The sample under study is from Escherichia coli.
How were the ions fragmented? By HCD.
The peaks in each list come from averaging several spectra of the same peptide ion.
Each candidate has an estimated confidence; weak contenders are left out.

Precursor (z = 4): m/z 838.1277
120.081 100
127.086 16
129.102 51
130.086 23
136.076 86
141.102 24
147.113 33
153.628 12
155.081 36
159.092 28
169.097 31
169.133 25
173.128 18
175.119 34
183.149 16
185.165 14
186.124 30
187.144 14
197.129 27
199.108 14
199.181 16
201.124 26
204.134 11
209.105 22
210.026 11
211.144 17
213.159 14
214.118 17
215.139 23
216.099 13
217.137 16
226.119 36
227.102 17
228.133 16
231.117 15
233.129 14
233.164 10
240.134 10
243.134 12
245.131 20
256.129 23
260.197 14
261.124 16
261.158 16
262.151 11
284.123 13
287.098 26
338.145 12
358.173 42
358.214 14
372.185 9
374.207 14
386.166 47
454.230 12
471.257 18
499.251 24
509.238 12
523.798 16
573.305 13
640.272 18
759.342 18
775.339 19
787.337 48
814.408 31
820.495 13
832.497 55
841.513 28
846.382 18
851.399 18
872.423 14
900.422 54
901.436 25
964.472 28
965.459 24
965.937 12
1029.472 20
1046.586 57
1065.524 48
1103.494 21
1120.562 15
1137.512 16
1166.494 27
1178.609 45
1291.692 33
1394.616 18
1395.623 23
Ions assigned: 147.113 (y1 +K), 204.134 (y2 +G), 509.238 (y5 +MSS), 775.339 (y7 +HE), 846.382 (y8 +A), 1103.494 (y10 +AW), 1394.616 (y13 +GAY), 209.105 (b2 +AH), 338.145 (b3 +E), 640.272 (b7), 787.337 (b8 +F), 900.422 (b9 +I), 129.102 (y1-H2O), 130.086 (y1-NH3), 186.124 (y2-H2O), 759.342 (a8), 872.423 (a9), 226.119 (internal-PAG), 358.214 (internal-FIP), 120.081 (F immonium), 136.076 (Y immonium), 159.092 (W immonium), 901.436 (b9 13C), 1395.623 (y13 13C)
Top candidate: AHEGSTGFIPAGMDGN[Deamidated]AEVIGAYAWAHEMSSGK (probable)
Molecular formula: C145H213N39O49S2
Theoretical neutral mass: 3348.4816 Da
From protein: Phosphopentomutase (deoB, P0A6K6)
Protein's organism: Escherichia coli
Stretches of unproven order: A1-H2, G4-G7, P10-I20, G21-Y23, A24-W25, H27-E28, M29-S31